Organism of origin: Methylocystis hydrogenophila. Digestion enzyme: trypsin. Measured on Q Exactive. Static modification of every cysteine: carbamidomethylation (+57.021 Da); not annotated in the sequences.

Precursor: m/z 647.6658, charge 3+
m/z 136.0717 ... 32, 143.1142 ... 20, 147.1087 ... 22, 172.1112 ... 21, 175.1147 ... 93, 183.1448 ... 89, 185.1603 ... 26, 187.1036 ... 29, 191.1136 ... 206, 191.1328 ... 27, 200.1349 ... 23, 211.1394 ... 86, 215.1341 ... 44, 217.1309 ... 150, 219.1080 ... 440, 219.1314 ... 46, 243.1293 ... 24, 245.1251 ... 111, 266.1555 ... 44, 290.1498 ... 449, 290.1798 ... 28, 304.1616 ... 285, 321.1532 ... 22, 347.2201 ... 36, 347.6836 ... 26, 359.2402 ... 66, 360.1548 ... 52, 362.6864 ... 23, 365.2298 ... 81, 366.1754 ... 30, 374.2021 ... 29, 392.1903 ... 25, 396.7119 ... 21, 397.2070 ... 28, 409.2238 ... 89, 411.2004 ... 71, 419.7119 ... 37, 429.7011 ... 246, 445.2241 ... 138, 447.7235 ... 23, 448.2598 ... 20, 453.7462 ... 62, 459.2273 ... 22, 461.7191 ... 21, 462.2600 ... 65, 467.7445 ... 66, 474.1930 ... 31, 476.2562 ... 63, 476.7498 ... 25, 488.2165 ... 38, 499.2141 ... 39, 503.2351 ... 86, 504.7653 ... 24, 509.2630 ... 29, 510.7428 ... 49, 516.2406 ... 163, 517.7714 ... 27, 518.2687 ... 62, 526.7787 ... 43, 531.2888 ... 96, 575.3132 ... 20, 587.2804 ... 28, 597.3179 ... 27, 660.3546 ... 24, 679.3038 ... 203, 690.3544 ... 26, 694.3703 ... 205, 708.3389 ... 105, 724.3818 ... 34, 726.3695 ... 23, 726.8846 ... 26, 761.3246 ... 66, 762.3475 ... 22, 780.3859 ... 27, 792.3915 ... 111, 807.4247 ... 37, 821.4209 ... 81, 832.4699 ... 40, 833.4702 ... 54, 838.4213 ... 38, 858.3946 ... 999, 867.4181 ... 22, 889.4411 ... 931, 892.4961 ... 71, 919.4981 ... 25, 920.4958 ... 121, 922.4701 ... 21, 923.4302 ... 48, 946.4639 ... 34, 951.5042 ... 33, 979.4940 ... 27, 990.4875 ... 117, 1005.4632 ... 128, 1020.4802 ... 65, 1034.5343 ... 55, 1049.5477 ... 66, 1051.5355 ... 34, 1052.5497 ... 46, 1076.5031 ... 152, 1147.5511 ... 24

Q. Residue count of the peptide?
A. Peptide length = 16 residues.

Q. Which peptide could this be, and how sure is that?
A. HKVPFDNLTPLYPDER [0.99]

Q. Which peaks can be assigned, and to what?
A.
304.1616	y2
347.2201	b3-H2O
360.1548	internal PFD
365.2298	b3
411.2004	b7-NH3^2
419.7119	b7^2
445.2241	y7^2
459.2273	internal VPFD
467.7445	b8-NH3^2
476.2562	b8^2
499.2141	y4-NH3
516.2406	y4
517.7714	b9-H2O^2
518.2687	b9-NH3^2
526.7787	b9^2
587.2804	internal PFDNL
679.3038	y5
724.3818	b6
792.3915	y6
838.4213	b7
889.4411	y7
951.5042	b8
990.4875	y8
1034.5343	b9-H2O
1052.5497	b9

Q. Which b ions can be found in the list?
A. b3, b6, b7, b8 and b9.

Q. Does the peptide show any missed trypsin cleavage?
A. The peptide has 1, after K2.

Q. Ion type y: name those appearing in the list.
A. y2, y4, y5, y6, y7 and y8.

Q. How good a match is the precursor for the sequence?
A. -1.9 ppm, based on a calculated m/z of 647.6670.